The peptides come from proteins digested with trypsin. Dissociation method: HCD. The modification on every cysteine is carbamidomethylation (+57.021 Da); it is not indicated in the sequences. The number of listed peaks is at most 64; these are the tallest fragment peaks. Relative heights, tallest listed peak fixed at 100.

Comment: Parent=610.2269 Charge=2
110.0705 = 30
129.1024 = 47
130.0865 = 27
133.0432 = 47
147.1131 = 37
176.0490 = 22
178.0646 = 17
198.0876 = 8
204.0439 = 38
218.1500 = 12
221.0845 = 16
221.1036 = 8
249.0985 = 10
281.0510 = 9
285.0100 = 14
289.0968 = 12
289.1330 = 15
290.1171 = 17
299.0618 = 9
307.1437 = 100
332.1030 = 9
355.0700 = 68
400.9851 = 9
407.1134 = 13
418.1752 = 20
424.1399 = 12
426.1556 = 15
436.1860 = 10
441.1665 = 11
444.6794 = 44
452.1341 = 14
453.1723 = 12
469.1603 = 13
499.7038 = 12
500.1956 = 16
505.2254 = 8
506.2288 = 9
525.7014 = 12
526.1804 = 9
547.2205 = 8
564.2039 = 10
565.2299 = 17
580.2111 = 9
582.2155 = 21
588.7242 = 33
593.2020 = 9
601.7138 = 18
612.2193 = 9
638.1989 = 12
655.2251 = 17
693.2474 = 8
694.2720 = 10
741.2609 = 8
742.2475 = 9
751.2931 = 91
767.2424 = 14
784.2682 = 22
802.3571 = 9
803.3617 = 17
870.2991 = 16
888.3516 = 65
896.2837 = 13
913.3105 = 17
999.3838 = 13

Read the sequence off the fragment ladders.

The precursor m/z of 610.2269 at charge 2+ translates to a neutral mass of 1218.439 Da.

y series, C-terminal end first, starting from the mass of water plus a proton (19.018):
y1 147.1131: +128.0953 = K
y2 307.1437: +160.0306 = C(+57.02)
y3 436.1860: +129.0423 = E
y4 565.2299: +129.0439 = E
y5 694.2720: +129.0421 = E
y6 751.2931: +57.0211 = G
y7 888.3516: +137.0585 = H
MH+ - last y ion: 331.09 = a gap of unknown composition

b ladder (N-terminus first), start = proton (1.007):
b1 204.0439: +203.0366 = C(+57.02) with the terminal +43.01
b2 332.1030: +128.0591 = Q
b3 469.1603: +137.0573 = H
b4 526.1804: +57.0201 = G
b5 655.2251: +129.0447 = E
b6 784.2682: +129.0431 = E
b7 913.3105: +129.0423 = E
From the last b ion to the whole peptide (MH+ - H2O): 288.13 = a gap that fits C(+57.02) + K (order open)

The matched peptide reads [+43.0058]-CQHGEEECK and has a calculated mass of 1218.439 Da.

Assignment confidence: 99%
Labelled peaks:
* 147.1131 = y1+
* 307.1437 = y2+
* 436.1860 = y3+
* 565.2299 = y4+
* 694.2720 = y5+
* 751.2931 = y6+
* 888.3516 = y7+
* 444.6794 = y7++
* 204.0439 = b1+
* 332.1030 = b2+
* 469.1603 = b3+
* 526.1804 = b4+
* 655.2251 = b5+
* 784.2682 = b6+
* 913.3105 = b7+
* 129.1024 = y1-H2O+
* 130.0865 = y1-NH3+
* 289.1330 = y2-H2O+
* 290.1171 = y2-NH3+
* 418.1752 = y3-H2O+
* 547.2205 = y4-H2O+
* 999.3838 = y8-NH3+
* 499.7038 = y8-H2O++
* 500.1956 = y8-NH3++
* 452.1341 = b3-NH3+
* 638.1989 = b5-NH3+
* 767.2424 = b6-NH3+
* 896.2837 = b7-NH3+
* 176.0490 = a1+
* 441.1665 = a3+
* 601.7138 = parent-NH3++
* 453.1723 = int. HGEE
* 110.0705 = H immonium
* 133.0432 = C(cam) immonium